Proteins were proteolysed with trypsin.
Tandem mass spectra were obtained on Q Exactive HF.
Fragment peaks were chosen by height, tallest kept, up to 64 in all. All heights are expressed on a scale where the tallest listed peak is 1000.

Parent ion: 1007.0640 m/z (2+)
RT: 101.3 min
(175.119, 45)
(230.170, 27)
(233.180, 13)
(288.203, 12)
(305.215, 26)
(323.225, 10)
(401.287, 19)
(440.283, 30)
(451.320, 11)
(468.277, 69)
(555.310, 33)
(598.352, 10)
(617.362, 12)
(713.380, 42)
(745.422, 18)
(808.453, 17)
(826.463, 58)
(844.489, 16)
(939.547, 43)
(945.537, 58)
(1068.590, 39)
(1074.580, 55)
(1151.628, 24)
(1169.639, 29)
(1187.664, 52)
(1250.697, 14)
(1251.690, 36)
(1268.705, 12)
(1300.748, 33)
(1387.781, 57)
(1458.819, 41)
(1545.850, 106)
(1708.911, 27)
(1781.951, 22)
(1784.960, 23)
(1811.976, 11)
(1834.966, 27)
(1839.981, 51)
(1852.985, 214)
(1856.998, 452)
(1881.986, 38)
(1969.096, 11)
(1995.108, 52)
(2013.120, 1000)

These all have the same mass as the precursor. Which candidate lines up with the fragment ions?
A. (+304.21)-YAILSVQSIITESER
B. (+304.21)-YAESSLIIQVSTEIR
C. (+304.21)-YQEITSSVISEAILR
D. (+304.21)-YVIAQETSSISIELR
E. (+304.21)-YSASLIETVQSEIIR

E

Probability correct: 0.99
Explained peaks: y1 = 175.12 | y2 = 288.20 | whole tag = 305.22 | y3 = 401.29 | a1 = 440.28 | b1 = 468.28 | b2 = 555.31 | a3 = 598.35 | y5 = 617.36 | b4 = 713.38 | y6 = 745.42 | b5-H2O = 808.45 | b5 = 826.46 | y7 = 844.49 | b6 = 939.55 | y8 = 945.54 | b7 = 1068.59 | y9 = 1074.58 | b8-H2O = 1151.63 | b8 = 1169.64 | y10 = 1187.66 | b9-H2O = 1250.70 | b9 = 1268.71 | y11 = 1300.75 | y12 = 1387.78 | y13 = 1458.82 | y14 = 1545.85 | b13-NH3 = 1708.91 | prec = 2013.12